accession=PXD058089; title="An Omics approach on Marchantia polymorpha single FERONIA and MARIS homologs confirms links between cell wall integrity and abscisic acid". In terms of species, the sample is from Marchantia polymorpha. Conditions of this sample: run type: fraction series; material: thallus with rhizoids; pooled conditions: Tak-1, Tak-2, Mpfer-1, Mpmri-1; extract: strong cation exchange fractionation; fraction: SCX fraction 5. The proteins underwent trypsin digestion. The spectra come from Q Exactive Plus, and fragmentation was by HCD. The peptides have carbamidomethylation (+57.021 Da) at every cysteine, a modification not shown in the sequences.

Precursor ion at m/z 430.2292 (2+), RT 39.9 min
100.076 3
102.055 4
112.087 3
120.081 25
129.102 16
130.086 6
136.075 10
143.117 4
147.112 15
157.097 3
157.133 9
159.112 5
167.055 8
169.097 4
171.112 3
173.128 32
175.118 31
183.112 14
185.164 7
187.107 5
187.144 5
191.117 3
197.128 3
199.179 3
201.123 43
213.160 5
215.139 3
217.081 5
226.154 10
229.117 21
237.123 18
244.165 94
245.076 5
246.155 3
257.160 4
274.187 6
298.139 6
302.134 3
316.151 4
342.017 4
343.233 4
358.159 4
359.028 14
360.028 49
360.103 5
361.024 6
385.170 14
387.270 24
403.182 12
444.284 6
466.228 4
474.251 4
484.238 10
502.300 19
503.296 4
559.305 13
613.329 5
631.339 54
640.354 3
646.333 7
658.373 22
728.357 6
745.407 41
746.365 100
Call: DLEDIVR (0.90); else LDEDIVR (0.05)
Two adjacent residues could be the other way round.
Modifications: none | Elemental formula: C36H62N10O14 | Monoisotopic mass: 858.4447 Da | Error: -1.0 ppm | Matched intensity: 25% | Precursor neutral mass: 858.444 Da
Marked peaks (top candidate): 102.055 imm. E, 112.087 imm. R-NH3, 175.118 y1, 201.123 a2, 229.117 b2, 257.160 y2-NH3, 274.187 y2, 358.159 b3, 387.270 y3, 502.300 y4, 613.329 y5-H2O, 631.339 y5
Looks chimeric with: ISVDTVPK, charge 2, m/z 429.75; its peaks: 147.112 y1, 244.165 y2, 343.233 y3, 559.305 y5, 658.373 y6, 745.407 y7